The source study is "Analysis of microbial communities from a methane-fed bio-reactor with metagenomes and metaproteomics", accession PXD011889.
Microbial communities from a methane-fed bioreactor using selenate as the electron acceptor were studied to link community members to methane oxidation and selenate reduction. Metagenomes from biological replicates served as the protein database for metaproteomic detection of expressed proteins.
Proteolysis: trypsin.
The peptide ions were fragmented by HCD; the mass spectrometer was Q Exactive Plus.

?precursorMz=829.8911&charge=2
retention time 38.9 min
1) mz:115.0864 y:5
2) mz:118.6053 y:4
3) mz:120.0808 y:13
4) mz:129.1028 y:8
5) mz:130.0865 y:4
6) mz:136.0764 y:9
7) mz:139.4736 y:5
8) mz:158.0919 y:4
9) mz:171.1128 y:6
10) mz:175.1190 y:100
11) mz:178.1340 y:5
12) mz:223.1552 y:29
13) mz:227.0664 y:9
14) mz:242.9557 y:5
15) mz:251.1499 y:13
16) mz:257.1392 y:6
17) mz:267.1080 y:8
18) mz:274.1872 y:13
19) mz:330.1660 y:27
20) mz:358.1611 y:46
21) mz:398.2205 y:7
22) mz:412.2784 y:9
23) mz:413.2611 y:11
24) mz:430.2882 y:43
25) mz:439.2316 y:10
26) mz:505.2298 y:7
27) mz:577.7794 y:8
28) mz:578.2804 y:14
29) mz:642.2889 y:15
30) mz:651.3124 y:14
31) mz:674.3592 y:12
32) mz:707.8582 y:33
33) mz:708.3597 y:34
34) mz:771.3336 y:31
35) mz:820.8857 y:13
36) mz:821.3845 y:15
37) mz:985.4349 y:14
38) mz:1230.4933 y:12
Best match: [+42.0106]-SDIFHEVDEDVRR (near certain, 99%)
Monoisotopic mass: 1657.7696 Da
Precursor mass error: -1.2 ppm
Matched intensity: 76%
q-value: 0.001
Measured neutral mass: 1657.768 Da
Residues the ladder does not order: S1-D2, V7-D8, E9-D10, V11-R12
Peak annotations:
imm(F): 120.08
y1-NH3: 158.09
y1: 175.12
b2-H2O: 227.07
internal-HE: 267.11
a3: 330.17
b3: 358.16
internal-IFH: 398.22
y3-H2O: 412.28
y3-NH3: 413.26
y3: 430.29
b4: 505.23
y9++: 577.78
b5: 642.29
y10++: 651.31
y5: 674.36
y11++: 707.86
y11++ M+1: 708.36
b6: 771.33
precursor-H2O++: 820.89
precursor-NH3++: 821.38
b8: 985.43